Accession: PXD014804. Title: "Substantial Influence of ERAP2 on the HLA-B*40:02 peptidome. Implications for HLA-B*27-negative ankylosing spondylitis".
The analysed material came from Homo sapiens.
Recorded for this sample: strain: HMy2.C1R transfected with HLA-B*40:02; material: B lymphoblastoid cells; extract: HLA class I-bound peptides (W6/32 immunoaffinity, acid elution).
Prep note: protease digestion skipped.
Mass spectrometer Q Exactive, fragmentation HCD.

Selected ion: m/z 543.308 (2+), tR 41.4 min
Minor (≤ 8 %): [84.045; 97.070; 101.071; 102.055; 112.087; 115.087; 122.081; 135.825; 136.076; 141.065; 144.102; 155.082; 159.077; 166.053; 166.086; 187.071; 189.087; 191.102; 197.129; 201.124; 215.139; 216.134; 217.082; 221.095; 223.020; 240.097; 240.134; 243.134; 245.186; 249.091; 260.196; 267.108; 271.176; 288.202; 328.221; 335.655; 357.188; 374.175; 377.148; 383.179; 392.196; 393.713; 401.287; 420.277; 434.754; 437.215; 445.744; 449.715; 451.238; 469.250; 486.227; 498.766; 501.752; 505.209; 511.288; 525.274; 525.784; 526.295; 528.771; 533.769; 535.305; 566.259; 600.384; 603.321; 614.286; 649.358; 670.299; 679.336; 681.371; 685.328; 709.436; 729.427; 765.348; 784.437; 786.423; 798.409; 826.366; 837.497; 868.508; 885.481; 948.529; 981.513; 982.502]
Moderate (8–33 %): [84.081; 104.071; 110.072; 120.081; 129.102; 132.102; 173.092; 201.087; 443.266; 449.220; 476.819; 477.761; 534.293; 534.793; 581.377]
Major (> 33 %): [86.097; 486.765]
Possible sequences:
- AEREQALRL, firm, 99%
Modifications: none
Chemical formula: C45H80N16O15
Calculated mass: 1084.5989 Da
Backbone bonds with an ion: 7 of 8
From protein: Coiled-coil domain-containing protein 22 (CCDC22, O60826)
Position in protein: 377-385
Taxon: Homo sapiens
Neutral mass: 1084.601 Da
Identified fragments:
84.045  E-H2O immonium
86.097  L/I immonium
101.071  Q immonium
102.055  E immonium
112.087  R-NH3 immonium
132.102  y1
173.092  a2
201.087  b2
271.176  y2-NH3
288.202  y2
357.188  b3
401.287  y3
434.754  y7-NH3(2+)
443.266  y7(2+)
469.250  b8-NH3(2+)
477.761  b8(2+)
486.227  b4
534.793  p-NH3(2+)
600.384  y5
614.286  b5
685.328  b6
729.427  y6
798.409  b7
868.508  y7-NH3